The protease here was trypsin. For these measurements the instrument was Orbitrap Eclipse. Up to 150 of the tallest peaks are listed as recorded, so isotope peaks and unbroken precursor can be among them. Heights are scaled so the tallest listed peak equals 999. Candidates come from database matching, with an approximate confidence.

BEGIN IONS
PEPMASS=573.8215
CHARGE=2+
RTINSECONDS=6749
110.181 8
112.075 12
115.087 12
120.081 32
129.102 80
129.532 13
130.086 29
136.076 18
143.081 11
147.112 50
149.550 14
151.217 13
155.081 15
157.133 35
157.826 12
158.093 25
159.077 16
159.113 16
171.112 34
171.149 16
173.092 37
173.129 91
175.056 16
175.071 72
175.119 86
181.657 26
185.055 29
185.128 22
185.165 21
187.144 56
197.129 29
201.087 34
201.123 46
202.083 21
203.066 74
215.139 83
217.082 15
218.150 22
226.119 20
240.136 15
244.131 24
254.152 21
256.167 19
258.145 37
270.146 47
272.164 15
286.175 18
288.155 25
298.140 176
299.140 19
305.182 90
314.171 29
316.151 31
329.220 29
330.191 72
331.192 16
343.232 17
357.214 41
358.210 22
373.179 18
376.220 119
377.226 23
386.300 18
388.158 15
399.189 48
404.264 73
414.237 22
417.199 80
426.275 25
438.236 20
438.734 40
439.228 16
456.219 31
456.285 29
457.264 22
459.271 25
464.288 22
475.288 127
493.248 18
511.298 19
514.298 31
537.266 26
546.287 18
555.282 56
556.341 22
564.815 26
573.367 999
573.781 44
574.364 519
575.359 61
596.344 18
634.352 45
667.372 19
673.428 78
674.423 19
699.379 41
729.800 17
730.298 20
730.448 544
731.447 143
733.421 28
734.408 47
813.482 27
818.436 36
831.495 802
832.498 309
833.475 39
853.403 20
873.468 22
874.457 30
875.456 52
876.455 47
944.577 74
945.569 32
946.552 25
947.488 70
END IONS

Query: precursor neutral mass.
Taking the proton mass 1.00728 off the m/z and then multiplying by 2 gives 1145.628 Da.

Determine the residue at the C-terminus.
K, that is, lysine.

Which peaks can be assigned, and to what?
129.102 → y1-18
130.086 → y1-17
147.112 → y1
159.077 → int TG
171.112 → int VA
175.071 → a2
185.055 → b2-18
187.144 → int IT-28
197.129 → int IT-18
201.123 → y2-17
203.066 → b2
215.139 → int IT
218.150 → y2
240.136 → int TGV-18
256.167 → int GVV
258.145 → int TGV
288.155 → a3
298.140 → b3-18
299.140 → b3-18 isotope
305.182 → y3
316.151 → b3
357.214 → y8-17^2+
358.210 → y4-18
376.220 → y4
377.226 → y4 isotope
399.189 → b4-18
417.199 → b4
475.288 → y5
555.282 → b6-18
556.341 → y6-18
564.815 → prec-18^2+
673.428 → y7
730.448 → y8
731.447 → y8 isotope
813.482 → y9-18
831.495 → y9
832.498 → y9 isotope
944.577 → y10

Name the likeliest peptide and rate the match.
DSITGVVVASAK
Certainty: confident, 99%
Not ruled out: n/a

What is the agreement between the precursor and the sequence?
Error -0.7 ppm vs. calculated m/z 573.8219.

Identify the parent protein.
Probable fatty oxidation protein FadB (fadB, O53872), residues 50 to 61.

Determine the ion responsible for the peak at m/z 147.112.
Assignment for m/z 147.112: y1, i.e. the last residue (K), charge 1+.

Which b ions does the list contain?
b2, b3 and b4.